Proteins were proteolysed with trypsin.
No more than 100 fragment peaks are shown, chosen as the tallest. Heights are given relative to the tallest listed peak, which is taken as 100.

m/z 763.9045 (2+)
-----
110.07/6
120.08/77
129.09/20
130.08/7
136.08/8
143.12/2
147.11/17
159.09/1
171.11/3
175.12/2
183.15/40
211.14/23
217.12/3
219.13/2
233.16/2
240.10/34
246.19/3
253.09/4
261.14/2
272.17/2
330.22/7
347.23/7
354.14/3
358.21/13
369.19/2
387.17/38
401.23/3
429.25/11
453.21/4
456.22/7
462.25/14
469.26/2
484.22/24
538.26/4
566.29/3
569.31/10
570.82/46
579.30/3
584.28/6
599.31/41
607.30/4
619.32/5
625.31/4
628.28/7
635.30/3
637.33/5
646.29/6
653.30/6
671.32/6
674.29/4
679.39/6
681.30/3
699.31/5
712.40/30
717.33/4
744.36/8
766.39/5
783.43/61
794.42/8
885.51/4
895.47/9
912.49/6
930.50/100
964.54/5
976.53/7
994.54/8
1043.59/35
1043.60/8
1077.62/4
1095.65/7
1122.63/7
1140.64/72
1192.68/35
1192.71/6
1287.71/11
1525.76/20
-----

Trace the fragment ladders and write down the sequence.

The precursor at m/z 763.9045 with charge 2+ has a neutral mass of 1525.794 Da.

y ions in order from the C-terminus, measured from water plus a proton (19.018):
y1 147.11: +128.09 = K
y3 347.23: +200.12 = perhaps L/I + S, or T + V (order unknown)
y4 462.25: +115.02 = D
y5 599.31: +137.06 = H
y6 712.40: +113.09 = L/I
y7 783.43: +71.03 = A
y8 930.50: +147.07 = F
y9 1043.59: +113.09 = L/I
y10 1140.64: +97.05 = P
y11 1287.71: +147.07 = F
The last y ion falls 239.09 short of MH+, which corresponds to a stretch of undetermined residues

Take a proton (1.007) as the start and read the b series from the N-terminus:
b(n) 240.10: +239.09 = a stretch of undetermined residues
b(n) 387.17: +147.07 = F
b(n) 484.22: +97.05 = P
b(n) 744.36: +260.14 = perhaps F + L/I (order unknown)

So far the sequence reads [239.09]FPLFALHD[200.12]K, with masses in place of the unread parts. L is written for L/I.

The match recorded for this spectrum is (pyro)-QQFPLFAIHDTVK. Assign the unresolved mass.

239.09 = (pyro)-QQ (calculated 239.091)
200.12 = TV (calculated 200.116)
Its calculated mass is 1525.793 Da, and the precursor gives 1525.794.

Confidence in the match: 99%
Assigned peaks: 147.11: y1 | 347.23: y3 | 462.25: y4 | 599.31: y5 | 712.40: y6 | 783.43: y7 | 930.50: y8 | 1043.59: y9 | 1140.64: y10 | 570.82: y10++ | 1287.71: y11 | 240.10: b2 | 387.17: b3 | 484.22: b4 | 744.36: b6 | 130.08: y1-NH3 | 912.49: y8-H2O | 1122.63: y10-H2O | 456.22: a4 | 253.09: internal HD | 354.14: internal HDT | 429.25: internal PLFA | 453.21: internal HDTV | 469.26: internal FAIH | 679.39: internal PLFAIH | 110.07: immonium H | 120.08: immonium F